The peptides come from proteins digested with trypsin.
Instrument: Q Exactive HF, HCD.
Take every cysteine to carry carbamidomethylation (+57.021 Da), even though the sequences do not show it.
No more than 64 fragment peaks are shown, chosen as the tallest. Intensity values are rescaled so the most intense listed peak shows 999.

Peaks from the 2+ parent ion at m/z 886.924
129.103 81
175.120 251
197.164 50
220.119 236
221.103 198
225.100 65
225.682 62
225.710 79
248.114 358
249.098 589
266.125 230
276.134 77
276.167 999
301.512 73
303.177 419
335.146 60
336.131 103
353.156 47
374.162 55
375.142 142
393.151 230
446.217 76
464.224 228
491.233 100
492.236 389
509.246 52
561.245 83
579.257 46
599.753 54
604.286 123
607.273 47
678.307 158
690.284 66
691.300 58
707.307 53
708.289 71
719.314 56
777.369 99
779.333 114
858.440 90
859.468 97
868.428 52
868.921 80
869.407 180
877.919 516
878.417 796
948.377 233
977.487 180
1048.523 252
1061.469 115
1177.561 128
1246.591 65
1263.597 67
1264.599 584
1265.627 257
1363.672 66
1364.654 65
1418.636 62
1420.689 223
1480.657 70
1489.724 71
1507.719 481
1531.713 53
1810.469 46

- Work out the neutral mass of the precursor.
  First m/z − 1.00728, then × 2: 1771.833 Da.

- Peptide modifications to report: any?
  None to report.

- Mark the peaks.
  175.120: y1 +R; 276.167: y2 +T; 492.236: y4 +TD; 607.273: y5 +D; 678.307: y6 +A; 777.369: y7 +V; 878.417: y8 +T; 977.487: y9 +V; 1048.523: y10 +A; 1177.561: y11 +E; 1264.599: y12 +S; 1363.672: y13 +V; 1420.689: y14 +G; 1507.719: y15 +S; 266.125: b2 +QH; 353.156: b3 +S; 509.246: b5 +GV; 374.162: y3-NH3; 1246.591: y12-H2O; 1489.724: y15-H2O; 248.114: b2-H2O; 249.098: b2-NH3; 335.146: b3-H2O; 336.131: b3-NH3; 393.151: b4-NH3; 491.233: b5-H2O; 579.257: b6-NH3; 707.307: b7-H2O; 708.289: b7-NH3; 779.333: b8-NH3; 1263.597: b13-H2O; 1364.654: b14-H2O; 1480.657: b15-NH3; 877.919: p-H2O^2+; 225.100: internal-HS

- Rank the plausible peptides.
  QHSGVSEAVTVADTDTR (confidence 99%)

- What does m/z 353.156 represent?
  That peak, m/z 353.156, is b3: the first 3 residues (QHS), charge 1+.

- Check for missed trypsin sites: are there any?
  None were missed.